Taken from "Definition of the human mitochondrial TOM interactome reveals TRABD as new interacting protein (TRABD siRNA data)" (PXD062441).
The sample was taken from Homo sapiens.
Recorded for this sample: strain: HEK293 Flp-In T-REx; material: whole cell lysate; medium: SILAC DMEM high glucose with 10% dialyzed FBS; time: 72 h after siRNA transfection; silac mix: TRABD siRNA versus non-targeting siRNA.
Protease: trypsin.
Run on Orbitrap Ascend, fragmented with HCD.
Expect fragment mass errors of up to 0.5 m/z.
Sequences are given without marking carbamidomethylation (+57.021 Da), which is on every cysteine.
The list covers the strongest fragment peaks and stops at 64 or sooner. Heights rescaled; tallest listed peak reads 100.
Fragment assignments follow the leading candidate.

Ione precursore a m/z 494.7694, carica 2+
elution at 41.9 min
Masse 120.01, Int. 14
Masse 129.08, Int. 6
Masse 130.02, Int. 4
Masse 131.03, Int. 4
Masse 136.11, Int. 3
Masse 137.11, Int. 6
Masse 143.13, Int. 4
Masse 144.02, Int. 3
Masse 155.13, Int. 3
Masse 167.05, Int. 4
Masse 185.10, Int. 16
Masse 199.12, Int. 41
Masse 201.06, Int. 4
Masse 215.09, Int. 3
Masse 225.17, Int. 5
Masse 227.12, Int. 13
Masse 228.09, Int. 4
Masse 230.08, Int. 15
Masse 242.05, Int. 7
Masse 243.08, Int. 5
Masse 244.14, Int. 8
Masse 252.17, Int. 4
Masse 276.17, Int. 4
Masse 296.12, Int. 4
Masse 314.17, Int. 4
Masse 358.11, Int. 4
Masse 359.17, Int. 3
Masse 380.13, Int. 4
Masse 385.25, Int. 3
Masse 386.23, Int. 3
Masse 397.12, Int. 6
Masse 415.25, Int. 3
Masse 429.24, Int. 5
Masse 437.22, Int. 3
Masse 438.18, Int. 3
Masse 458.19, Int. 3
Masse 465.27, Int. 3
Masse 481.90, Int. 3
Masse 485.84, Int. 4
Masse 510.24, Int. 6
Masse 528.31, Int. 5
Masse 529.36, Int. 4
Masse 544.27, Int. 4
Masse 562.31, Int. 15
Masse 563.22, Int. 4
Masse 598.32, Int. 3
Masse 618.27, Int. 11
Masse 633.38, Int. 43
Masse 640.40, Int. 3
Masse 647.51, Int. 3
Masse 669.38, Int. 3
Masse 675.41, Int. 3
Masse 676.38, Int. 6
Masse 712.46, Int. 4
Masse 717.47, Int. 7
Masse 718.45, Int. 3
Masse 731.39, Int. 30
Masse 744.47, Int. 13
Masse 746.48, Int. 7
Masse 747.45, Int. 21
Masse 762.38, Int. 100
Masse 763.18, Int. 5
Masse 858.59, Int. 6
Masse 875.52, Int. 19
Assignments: 185.10 [y1], 314.17 [y2], 415.25 [y3], 562.31 [y4], 633.38 [y5], 762.38 [y6], 875.52 [y7], 227.12 [b2], 675.41 [b6], 296.12 [y2-H2O], 544.27 [y4-H2O], 744.47 [y6-H2O], 199.12 [a2], 120.01 [F immonium], 563.22 [y4 isotope]
Rank 1: LLEAFTER(+10)
Confidence: secure, 99%
Mods: a heavy SILAC label on R8
Monoisotopic mass: 987.5265 Da
From protein: Golgi-specific brefeldin A-resistance guanine nucleotide exchange factor 1 (GBF1, Q92538)
Position in protein: 802-809
Species: Homo sapiens
Precursor neutral mass: 987.524 Da